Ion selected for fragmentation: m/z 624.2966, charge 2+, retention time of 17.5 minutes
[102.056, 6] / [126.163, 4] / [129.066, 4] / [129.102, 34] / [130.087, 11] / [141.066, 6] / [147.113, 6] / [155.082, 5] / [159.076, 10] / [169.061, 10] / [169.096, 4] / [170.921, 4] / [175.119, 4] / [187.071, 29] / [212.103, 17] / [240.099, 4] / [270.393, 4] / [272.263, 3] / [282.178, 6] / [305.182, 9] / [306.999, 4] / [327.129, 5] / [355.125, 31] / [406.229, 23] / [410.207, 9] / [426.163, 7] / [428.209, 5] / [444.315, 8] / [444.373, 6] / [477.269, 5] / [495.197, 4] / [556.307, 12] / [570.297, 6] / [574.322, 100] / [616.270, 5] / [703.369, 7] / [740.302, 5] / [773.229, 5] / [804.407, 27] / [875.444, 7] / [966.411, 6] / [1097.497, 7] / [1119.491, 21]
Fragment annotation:
- y6, 574.322
- y1-H2O, 129.102
- b4-H2O, 355.125
- b2, 187.071
- y8, 804.407
- y4, 406.229
- y6-H2O, 556.307
- y1-NH3, 130.087
- a2, 159.076
- b2-H2O, 169.061
- y3, 305.182
- y7, 703.369
- y9, 875.444
- b5-H2O, 426.163
- a1, 102.056
- y1, 147.113
- y5, 477.269
- internal PA, 169.096
- b3-H2O, 240.099
- internal GA, 129.066
Best candidate: EGADATEPATGTK
Confidence: 0.99
PTMs: none
Chemical formula: C50H82N14O23
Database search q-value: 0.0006
Protein: Cytochrome c-type biogenesis protein H TPR domain-containing protein (HMPREF9195_01788, A0AA87NQN6)
Protein positions: 894-906
Neutral mass: 1246.579 Da
Residues the ladder does not order: E1-G2, A3-D4, G11-T12

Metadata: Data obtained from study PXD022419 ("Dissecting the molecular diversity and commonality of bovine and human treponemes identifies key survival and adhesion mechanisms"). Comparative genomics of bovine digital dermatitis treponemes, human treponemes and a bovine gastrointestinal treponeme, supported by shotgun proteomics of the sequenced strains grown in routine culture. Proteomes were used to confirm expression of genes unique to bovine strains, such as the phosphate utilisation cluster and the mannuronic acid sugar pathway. Experimental condition: material: cell pellet. The proteins were cleaved with trypsin. Data were collected on Q Exactive.